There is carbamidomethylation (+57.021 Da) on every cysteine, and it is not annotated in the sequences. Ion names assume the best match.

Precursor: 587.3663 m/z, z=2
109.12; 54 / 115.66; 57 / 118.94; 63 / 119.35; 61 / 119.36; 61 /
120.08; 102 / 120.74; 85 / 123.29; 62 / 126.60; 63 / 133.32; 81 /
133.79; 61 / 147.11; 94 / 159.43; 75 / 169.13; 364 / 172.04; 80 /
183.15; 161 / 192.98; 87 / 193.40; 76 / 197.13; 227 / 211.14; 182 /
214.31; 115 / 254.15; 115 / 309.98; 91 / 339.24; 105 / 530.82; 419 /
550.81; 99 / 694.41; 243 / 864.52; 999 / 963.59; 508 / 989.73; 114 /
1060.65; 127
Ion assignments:
F immonium: 120.08
y1: 147.11
int PV-CO: 169.13
a2: 183.15
int PV: 197.13
b2: 211.14
int PVG: 254.15
y10^2: 530.82
y6: 694.41
y8: 864.52
y9: 963.59
Proposed peptide: LPVGISLFSLK
Confidence: 0.99
Modifications: none
Molecular formula: C57H96N12O14
Calculated monoisotopic mass: 1172.7169 Da
Error: +1.0 ppm
Explained intensity: 68%
Cleavages seen: 5 of 10
Stretches of unproven order: G4-I5, S6-L10

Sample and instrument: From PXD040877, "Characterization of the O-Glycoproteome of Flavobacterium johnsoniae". Sample origin: Flavobacterium johnsoniae UW101. Recorded for this sample: strain: UW101; extract: SDS-PAGE gel bands, trypsin digest. Enzyme used for proteolysis: trypsin. What were the spectra measured on? Orbitrap Fusion Lumos.